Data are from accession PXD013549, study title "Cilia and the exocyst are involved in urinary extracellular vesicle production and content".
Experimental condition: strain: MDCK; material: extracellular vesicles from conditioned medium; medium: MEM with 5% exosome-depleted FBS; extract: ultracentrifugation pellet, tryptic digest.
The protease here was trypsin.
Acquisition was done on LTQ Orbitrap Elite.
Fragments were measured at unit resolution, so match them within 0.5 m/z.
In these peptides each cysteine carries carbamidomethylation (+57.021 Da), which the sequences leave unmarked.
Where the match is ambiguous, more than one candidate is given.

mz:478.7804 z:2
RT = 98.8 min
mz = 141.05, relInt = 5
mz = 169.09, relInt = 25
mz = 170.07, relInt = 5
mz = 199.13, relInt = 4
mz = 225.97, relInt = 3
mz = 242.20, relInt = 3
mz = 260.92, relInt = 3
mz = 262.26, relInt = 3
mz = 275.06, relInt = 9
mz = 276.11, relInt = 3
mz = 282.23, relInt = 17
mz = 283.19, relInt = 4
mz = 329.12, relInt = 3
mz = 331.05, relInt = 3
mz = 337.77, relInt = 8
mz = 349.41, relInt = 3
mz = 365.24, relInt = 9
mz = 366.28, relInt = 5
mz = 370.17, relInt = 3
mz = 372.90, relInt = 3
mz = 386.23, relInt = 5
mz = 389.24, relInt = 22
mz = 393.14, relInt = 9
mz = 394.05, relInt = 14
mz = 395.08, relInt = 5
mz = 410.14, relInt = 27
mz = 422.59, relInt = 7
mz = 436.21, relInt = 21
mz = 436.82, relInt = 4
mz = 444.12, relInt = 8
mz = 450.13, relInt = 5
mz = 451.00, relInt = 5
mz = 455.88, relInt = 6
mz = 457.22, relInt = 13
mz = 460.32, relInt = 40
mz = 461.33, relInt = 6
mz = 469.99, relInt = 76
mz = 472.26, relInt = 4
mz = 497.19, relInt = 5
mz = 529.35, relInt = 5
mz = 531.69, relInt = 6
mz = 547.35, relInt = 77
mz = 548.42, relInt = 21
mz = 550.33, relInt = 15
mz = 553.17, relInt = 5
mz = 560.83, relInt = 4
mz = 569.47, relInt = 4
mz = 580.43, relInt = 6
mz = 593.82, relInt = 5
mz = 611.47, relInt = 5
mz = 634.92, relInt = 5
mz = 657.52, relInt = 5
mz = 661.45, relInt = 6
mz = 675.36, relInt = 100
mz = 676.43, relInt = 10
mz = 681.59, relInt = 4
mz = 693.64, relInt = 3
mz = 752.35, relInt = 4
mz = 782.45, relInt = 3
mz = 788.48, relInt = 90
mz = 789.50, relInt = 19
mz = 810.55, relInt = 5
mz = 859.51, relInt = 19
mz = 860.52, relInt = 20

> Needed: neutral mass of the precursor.
It comes to 955.546 Da, via (m/z − 1.00728) × 2.

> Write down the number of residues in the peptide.
The peptide is 9 residues long.

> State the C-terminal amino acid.
Arginine, symbol R.

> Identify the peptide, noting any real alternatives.
PALQSAITR, probability 99%

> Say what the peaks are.
141.05: a2, 169.09: b2, 282.23: b3, 389.24: y3, 393.14: b4-NH3, 410.14: b4, 460.32: y4, 461.33: y4 iso1, 469.99: p-H2O++, 497.19: b5, 529.35: y5-H2O, 547.35: y5, 548.42: y5 iso1, 550.33: b6-H2O, 675.36: y6, 676.43: y6 iso1, 782.45: b8, 788.48: y7, 789.50: y7 iso1, 859.51: y8